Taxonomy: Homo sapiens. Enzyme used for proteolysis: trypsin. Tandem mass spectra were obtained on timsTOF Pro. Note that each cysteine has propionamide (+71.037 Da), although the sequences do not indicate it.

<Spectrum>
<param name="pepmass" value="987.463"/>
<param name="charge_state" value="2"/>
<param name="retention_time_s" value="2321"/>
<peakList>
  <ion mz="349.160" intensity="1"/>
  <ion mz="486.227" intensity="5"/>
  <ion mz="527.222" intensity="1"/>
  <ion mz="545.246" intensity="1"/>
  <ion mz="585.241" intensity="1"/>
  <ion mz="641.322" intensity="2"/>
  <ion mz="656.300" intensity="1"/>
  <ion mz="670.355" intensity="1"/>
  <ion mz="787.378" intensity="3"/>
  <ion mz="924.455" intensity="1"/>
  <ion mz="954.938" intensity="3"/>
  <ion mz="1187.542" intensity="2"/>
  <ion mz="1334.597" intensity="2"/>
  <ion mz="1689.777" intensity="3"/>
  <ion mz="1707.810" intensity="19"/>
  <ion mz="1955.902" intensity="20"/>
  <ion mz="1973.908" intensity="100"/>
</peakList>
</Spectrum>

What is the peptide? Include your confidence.
EHPYLFSQCQAIHCR
Match confidence: almost certain

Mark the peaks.
349.160 y2
486.227 y3
527.222 b4
670.355 y5
787.378 b6
1187.542 y9
1334.597 y10
1689.777 y13-H2O
1707.810 y13
1973.908 p